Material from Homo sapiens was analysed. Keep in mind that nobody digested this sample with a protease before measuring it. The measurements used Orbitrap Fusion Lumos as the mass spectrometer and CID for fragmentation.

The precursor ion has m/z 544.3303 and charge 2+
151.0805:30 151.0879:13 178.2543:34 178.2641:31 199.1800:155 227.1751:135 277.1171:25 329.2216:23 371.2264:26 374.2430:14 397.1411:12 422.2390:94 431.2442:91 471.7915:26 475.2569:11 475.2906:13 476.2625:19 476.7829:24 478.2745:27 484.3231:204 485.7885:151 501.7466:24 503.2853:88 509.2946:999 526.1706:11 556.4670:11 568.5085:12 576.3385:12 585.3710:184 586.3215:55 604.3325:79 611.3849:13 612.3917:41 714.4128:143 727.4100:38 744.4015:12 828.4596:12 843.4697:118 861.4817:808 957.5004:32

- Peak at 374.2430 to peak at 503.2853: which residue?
  The step is 129.0423; glutamate (E) has residue mass 129.0426 and matches it.

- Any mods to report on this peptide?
  No, there is none to report.

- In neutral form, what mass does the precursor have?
  Subtract 1.00728 from the m/z and multiply the result by 2: 1086.646 Da.

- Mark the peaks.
  199.1800: a2; 227.1751: b2; 277.1171: int(FE); 374.2430: b3; 422.2390: y7-H2O++; 431.2442: y7++; 475.2906: a4; 476.7829: b8-H2O++; 484.3231: y4; 485.7885: b8++; 503.2853: b4; 576.3385: a5; 585.3710: y5; 586.3215: b5-H2O; 604.3325: b5; 714.4128: y6; 843.4697: y7-H2O; 861.4817: y7

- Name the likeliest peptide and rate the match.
  IIFETPLRV (0.99)

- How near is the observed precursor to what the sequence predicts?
  The deviation from the calculated m/z of 544.3291 is +2.1 ppm.